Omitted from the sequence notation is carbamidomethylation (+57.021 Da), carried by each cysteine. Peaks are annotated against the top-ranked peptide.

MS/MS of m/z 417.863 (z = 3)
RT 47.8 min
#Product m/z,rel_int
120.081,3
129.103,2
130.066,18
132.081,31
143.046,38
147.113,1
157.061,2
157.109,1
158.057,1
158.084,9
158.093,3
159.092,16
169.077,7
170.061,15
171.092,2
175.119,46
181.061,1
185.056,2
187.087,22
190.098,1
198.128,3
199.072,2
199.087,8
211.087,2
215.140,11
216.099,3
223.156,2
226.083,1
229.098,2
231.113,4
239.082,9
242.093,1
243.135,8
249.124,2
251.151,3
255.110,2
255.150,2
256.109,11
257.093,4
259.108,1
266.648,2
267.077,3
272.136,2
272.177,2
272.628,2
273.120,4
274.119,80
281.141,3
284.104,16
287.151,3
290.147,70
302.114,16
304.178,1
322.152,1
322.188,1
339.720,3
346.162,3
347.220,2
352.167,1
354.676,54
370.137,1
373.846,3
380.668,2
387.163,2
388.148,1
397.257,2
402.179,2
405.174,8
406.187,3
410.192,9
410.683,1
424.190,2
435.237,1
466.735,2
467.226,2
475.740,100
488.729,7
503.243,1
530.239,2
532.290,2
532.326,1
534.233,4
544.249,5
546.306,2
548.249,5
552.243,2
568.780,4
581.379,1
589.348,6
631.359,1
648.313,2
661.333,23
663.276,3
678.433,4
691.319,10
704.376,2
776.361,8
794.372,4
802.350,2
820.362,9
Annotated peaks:
y1 +R	175.119
y2 +D	290.147
y3 +D	405.174
y4^2 +R	281.141
y5^2 +F	354.676
y7^2 +IE	475.740
y8^2 +W	568.780
b2 +DW	302.114
y1-H2O	157.109
y1-NH3	158.093
y2-H2O	272.136
y2-NH3	273.120
y3-H2O	387.163
y3-NH3	388.148
y4-NH3^2	272.628
y5-NH3^2	346.162
y6-NH3	820.362
y6-H2O^2	410.192
y6-NH3^2	410.683
y7-H2O^2	466.735
y7-NH3^2	467.226
b2-H2O	284.104
a2	274.119
IE-CO internal	215.140
IE internal	243.135
FR internal	304.178
FRDD internal	534.233
IEFR internal	546.306
EFRD internal	548.249
immonium F	120.081
immonium W	159.092
Proposed sequence: DWIEFRDDR (confidence 99%)
Modifications: none
Intensity explained: 59%
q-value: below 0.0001
From protein: Pyruvate-ferredoxin/flavodoxin oxidoreductase (por, A0AA86AQI5)
Neutral mass: 1250.567 Da
Order taken from the database: I3-E4

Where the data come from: The study covers Sulfurospirillum multivorans and Sulfurospirillum cavolei NBRC 109482. Sample details: material: cells; extract: crude extract, short SDS gel cleanup. The peptides result from digestion with trypsin. Spectra from Orbitrap Fusion, fragmentation method HCD.